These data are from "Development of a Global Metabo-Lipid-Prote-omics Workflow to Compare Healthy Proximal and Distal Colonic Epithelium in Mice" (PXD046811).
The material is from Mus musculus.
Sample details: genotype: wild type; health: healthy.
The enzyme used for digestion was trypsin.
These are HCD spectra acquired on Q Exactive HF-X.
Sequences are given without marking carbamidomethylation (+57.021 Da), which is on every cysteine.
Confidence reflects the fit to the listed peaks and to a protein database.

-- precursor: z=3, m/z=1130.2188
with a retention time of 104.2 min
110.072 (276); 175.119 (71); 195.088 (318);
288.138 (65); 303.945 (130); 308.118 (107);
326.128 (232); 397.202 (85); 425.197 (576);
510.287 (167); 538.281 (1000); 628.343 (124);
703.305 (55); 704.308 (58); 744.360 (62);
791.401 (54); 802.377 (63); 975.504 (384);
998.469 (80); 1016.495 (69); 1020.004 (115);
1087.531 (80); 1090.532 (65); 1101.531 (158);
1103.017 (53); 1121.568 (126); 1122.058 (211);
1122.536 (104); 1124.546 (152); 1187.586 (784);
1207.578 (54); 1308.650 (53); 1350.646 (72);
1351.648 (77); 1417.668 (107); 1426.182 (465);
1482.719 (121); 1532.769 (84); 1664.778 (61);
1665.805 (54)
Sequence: HGMVIPSMYNNLGLFINHYPN[+0.9840]GVVTVNCAR - probable, 90%
Modified residues: deamidation on N21; Intensity explained: 82%; Cleavages seen: 10 of 29; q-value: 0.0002; Protein match: Periostin (Postn, Q62009); Taxon: Mus musculus; Observed mass: 3387.635 Da; Residues whose order the peaks leave open: H1-G2, P6-N17, G22-A29
Peaks accounted for:
ion	m/z
y1	175.119
y9	975.504
y10	1090.532
y11	1187.586
y12	1350.646
y13²⁺	744.360
y25²⁺	1426.182
y26²⁺	1482.719
b2	195.088
b3	326.128
b4	425.197
b5	538.281
b18²⁺	1020.004
b19²⁺	1101.531
b21²⁺	1207.578
y20-NH3²⁺	1121.568
y25-NH3²⁺	1417.668
b3-H2O	308.118
b9-H2O	998.469
a4	397.202
a5	510.287
precursor-NH3³⁺	1124.546
GMV internal	288.138
imm. H	110.072
y12 13C	1351.648